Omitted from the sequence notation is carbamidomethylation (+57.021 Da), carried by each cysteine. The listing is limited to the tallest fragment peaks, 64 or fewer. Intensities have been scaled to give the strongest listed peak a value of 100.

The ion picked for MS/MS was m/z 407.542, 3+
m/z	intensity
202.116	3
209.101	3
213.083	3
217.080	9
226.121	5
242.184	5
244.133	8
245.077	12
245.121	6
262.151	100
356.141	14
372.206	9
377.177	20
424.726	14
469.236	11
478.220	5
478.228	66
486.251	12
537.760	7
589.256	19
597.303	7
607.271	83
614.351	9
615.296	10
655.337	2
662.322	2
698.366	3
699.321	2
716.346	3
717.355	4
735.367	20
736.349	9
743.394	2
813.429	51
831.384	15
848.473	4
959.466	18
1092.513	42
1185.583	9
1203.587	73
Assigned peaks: 262.151: y2 +SR | 377.177: y3 +D | 478.228: y4 +T | 607.271: y5 +E | 735.367: y6 +K | 424.726: y7²⁺ +L | 1092.513: y9 +DE | 244.133: b2 +KD | 486.251: b4 +EL | 614.351: b5 +K | 743.394: b6 +E | 372.206: b6²⁺ | 959.466: b8 +TD | 245.121: y2-NH3 | 589.256: y5-H2O | 717.355: y6-H2O | 537.760: y9-H2O²⁺ | 226.121: b2-H2O | 356.141: b3-NH3 | 469.236: b4-NH3 | 217.080: TD internal | 242.184: LK internal | 245.077: DE internal
Match: KDELKETDSR
Assignment confidence: confident, 99%
Mods: none
Elemental formula: C49H85N15O21
Theoretical neutral mass: 1219.6044 Da
Intensity explained: 71%
Backbone bonds with an ion: 8 of 9
From protein: Uncharacterized protein (GSONMT00021275001, A0A061A7B4)
Observed mass: 1219.604 Da

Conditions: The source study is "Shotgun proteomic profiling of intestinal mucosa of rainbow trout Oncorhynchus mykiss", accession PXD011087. The specimen is from Oncorhynchus mykiss. Experimental condition: material: posterior intestinal mucosa; treatment: Yersinia ruckeri biotype 1 (CSF007-82) bath exposure; time: 3 days post exposure; extract: FASP tryptic digest. Enzyme: trypsin. Spectra from TripleTOF 5600.